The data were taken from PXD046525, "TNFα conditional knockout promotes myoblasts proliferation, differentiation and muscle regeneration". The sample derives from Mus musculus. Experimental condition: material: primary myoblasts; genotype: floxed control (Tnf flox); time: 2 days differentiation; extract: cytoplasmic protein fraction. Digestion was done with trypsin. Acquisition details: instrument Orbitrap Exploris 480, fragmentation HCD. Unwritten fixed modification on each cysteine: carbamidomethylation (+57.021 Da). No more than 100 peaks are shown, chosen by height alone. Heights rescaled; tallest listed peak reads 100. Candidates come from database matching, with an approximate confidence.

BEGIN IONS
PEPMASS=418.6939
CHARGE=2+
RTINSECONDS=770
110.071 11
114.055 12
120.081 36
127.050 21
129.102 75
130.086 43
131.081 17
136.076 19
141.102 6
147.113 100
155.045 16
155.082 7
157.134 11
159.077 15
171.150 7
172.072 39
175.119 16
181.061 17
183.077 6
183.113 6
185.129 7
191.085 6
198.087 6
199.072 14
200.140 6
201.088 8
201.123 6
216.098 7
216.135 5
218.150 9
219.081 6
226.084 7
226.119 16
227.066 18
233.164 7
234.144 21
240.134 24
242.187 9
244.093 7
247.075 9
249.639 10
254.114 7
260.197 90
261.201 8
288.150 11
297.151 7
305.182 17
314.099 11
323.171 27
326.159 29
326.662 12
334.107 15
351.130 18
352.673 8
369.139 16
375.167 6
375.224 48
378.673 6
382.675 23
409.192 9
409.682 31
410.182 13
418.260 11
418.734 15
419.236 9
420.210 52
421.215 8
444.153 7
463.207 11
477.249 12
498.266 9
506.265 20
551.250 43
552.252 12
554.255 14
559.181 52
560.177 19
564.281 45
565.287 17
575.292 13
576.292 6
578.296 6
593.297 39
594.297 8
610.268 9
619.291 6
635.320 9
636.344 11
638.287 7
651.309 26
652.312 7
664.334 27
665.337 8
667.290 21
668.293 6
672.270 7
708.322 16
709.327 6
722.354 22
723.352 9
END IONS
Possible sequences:
  QDSMDLK (firm, 99%)
Modified residues: none
Molecular formula: C33H57N9O14S
Theoretical neutral mass: 835.3746 Da
Bonds covered: 6 of 6
Protein's organism: Mus musculus
Interpreted peaks: 129.102 (y1-H2O); 130.086 (y1-NH3); 147.113 (y1); 216.098 (a2); 226.084 (b2-H2O); 227.066 (b2-NH3); 242.187 (y2-H2O); 244.093 (b2); 260.197 (y2); 261.201 (y2 13C); 288.150 (y5-H2O++); 297.151 (y5++); 314.099 (b3-NH3); 334.107 (int(DSM)); 375.224 (y3); 444.153 (b4-H2O); 506.265 (y4); 559.181 (b5-H2O); 575.292 (y5-H2O); 576.292 (y5-H2O 13C); 593.297 (y5); 594.297 (y5 13C); 672.270 (b6-H2O); 708.322 (y6); 709.327 (y6 13C)